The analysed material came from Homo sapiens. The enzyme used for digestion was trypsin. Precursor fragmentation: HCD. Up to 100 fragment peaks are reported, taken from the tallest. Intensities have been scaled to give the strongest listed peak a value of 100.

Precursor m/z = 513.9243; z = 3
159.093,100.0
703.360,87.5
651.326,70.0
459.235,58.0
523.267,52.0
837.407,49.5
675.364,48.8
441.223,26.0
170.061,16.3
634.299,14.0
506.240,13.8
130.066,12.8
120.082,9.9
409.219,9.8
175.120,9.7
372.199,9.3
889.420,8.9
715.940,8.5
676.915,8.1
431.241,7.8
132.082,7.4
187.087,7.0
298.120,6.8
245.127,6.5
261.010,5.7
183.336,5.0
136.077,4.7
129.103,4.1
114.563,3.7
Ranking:
- RSQSPFWQNFSR [firm, 99%]
Formula: C69H98N22O19; Error: +8.6 ppm; Matched intensity: 85%; Protein's organism: Homo sapiens; Residues the ladder does not order: R1-Q3, P5-F6, F10-S11
Interpreted peaks: 120.082 is Imm-F | 159.093 is Imm-W | 175.120 is y1 | 245.127 is y2-NH3 | 372.199 is b3 | 409.219 is y3 | 431.241 is a4 | 441.223 is b4-H2O | 459.235 is b4 | 506.240 is y4-NH3 | 523.267 is y4 | 634.299 is y5-NH3 | 651.326 is y5 | 675.364 is a6 | 703.360 is b6 | 837.407 is y6